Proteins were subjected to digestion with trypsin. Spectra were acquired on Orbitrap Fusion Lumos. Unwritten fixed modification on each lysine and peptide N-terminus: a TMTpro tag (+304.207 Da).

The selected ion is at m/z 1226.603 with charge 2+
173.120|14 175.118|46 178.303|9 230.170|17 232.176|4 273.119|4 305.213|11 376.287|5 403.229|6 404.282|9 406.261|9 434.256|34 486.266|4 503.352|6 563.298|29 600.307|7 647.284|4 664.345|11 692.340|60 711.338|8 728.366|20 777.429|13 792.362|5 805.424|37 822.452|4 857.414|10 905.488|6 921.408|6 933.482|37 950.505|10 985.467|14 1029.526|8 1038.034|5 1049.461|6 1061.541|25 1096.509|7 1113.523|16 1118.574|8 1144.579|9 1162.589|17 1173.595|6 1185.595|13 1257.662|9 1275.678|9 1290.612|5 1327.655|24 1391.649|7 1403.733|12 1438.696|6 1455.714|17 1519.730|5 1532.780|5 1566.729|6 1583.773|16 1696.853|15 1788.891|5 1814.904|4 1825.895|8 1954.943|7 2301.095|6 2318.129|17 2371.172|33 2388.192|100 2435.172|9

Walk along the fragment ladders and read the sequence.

The 2+ precursor at m/z 1226.603 corresponds to a neutral mass of 2451.191 Da.

The y series is read from the C-terminus and starts from water plus a proton (19.018):
y1 175.118: +156.100 = R
y3 403.229: +228.111 = a gap, perhaps D + L/I, or E + V, or M + P
y(n) 792.362: +389.133 = an open gap
y(n) 921.408: +129.046 = E
y(n) 1049.461: +128.053 = Q
y(n) 1290.612: +241.151 = a gap, perhaps L/I + Q
y(n) 1391.649: +101.037 = T
MH+ minus the last y ion: 1060.55 = an open gap

b series, read from the N-terminus, beginning at a proton (1.007):
b1 434.256: +433.249 = E with the terminal +304.21
b2 563.298: +129.042 = E
b3 692.340: +129.042 = E
b4 805.424: +113.084 = L/I
b5 933.482: +128.058 = Q
b6 1061.541: +128.059 = Q
b7 1162.589: +101.048 = T
b8 1275.678: +113.089 = L/I
b9 1403.733: +128.055 = Q
b(n) 1788.891: +385.158 = an open gap

Across the two ladders, b 1788.891 to the complement of y 792.362: 128.05 = Q
Across the two ladders, b 1788.891 to the complement of y 403.229: 261.09 = a gap, perhaps M(+15.99) + N

What the steps support is EEELQQTLQQEQ(261.09 Da)(228.111 Da)R; they leave the rest open. Each L may be isoleucine.

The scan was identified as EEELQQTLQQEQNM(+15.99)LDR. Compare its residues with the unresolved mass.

NM(+15.99) weighs 261.078, for the gap of 261.09.
LD weighs 228.111, for the gap of 228.111.
The peptide's calculated mass is 2451.187 Da.

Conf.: very high
Peak labels: 175.118: y1, 273.119: y2-NH3, 305.213: whole tag, 403.229: y3, 406.261: a1, 434.256: b1, 486.266: y4-CH4SO, 563.298: b2, 600.307: y5-CH4SO, 647.284: y5-NH3, 664.345: a3, 692.340: b3, 728.366: y6-CH4SO, 777.429: a4, 792.362: y6, 805.424: b4, 857.414: y7-CH4SO, 905.488: a5, 921.408: y7, 933.482: b5, 985.467: y8-CH4SO, 1049.461: y8, 1061.541: b6, 1113.523: y9-CH4SO, 1144.579: b7-H2O, 1162.589: b7, 1257.662: b8-H2O, 1275.678: b8, 1290.612: y10, 1327.655: y11-CH4SO, 1391.649: y11, 1403.733: b9, 1455.714: y12-CH4SO, 1583.773: y13-CH4SO, 1696.853: y14-CH4SO, 1788.891: b12, 1825.895: y15-CH4SO, 1954.943: y16-CH4SO